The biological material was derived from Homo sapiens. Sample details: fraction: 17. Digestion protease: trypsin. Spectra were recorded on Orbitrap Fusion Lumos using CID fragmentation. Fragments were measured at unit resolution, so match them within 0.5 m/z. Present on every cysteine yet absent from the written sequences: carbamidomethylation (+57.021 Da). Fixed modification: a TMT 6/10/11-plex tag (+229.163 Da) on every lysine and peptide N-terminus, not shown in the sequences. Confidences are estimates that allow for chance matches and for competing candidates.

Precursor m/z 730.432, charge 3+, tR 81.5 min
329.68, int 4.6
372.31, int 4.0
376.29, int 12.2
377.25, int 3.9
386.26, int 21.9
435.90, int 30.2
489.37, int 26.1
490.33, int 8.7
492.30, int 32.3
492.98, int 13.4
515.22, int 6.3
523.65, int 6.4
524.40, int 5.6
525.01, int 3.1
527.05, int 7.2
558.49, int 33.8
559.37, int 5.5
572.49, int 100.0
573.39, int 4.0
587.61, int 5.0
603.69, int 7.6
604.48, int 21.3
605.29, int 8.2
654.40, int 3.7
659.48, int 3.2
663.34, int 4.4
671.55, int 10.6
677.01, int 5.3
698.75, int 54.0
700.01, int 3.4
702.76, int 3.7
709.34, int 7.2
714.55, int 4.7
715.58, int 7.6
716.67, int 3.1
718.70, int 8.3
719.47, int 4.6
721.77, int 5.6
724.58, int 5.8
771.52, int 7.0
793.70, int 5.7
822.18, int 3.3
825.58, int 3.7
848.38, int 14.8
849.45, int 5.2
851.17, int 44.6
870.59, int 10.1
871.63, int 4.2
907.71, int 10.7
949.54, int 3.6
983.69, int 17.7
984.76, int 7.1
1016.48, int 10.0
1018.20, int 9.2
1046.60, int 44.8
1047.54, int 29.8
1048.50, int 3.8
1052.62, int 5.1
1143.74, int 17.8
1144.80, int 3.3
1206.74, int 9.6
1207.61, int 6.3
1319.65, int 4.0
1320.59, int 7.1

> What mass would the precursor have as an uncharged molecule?
In daltons, 2188.274, from (m/z − 1.00728) × 3.

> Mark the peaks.
ion	m/z
y(1) +K	376.29
y(2) +L	489.37
y(3) +D	604.48
y(5) +DE	848.38
y(6) +T	949.54
y(7) +P	1046.60
y(8) +C	1206.74
y(9) +I	1319.65
b(3) +KAI	771.52
b(3)^2+	386.26
b(4) +V	870.59
b(4)^2+	435.90
b(5) +I	983.69
b(5)^2+	492.30
b(6) +C	1143.74
b(6)^2+	572.49
b(8)^2+ +PT	671.55
b(11)^2+ +DED	851.17
b(12)^2+ +L	907.71
y(1) isotope	377.25
y(2) isotope	490.33
y(3) isotope	605.29
y(5) isotope	849.45
b(4) isotope	871.63
b(5) isotope	984.76
y(7) isotope	1047.54
b(6) isotope	1144.80
y(8) isotope	1207.61

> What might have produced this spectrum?
KAIVICPTDEDLK (prob. 99%)